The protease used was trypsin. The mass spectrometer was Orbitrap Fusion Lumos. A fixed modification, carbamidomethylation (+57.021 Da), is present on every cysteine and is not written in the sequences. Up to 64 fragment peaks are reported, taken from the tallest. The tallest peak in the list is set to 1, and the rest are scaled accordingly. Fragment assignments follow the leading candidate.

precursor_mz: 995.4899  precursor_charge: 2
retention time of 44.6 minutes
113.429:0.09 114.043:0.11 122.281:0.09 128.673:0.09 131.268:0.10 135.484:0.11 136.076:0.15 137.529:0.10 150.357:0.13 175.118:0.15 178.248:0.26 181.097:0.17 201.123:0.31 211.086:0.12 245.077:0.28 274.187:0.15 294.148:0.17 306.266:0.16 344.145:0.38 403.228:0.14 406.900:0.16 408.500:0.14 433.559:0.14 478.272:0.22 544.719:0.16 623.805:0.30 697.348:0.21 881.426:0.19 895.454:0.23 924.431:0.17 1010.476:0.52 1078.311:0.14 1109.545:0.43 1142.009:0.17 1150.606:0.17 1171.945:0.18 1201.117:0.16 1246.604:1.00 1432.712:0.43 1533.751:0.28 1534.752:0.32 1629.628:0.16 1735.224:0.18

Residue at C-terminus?
That is arginine (R).

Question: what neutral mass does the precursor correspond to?
1988.965 Da, the result of (m/z minus 1.00728) times 2.

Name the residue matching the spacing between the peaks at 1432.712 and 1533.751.
Measured gap 101.039 versus residue mass 101.048: a match to threonine (T).

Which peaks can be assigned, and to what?
1246.604: y10, 1010.476: y8, 1109.545: y9, 1432.712: y12, 344.145: b3, 1534.752: y13 isotope, 201.123: internal-SL, 623.805: y10 2+, 245.077: b2, 1533.751: y13, 895.454: y7, 881.426: b8, 136.076: imm. Y, 274.187: y2, 175.118: y1, 403.228: y3

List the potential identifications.
EDVLTSVHVDEYSLEVR (prob. 0.99)

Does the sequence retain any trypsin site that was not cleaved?
The peptide contains none.

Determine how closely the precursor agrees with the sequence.
Taking 995.4918 as the calculated m/z, the error equals -1.9 ppm.

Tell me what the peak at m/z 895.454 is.
The signal at m/z 895.454 is annotated y7: the last 7 residues (EYSLEVR), charge 1+.

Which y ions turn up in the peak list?
y1, y2, y3, y7, y8, y9, y10, y12 and y13.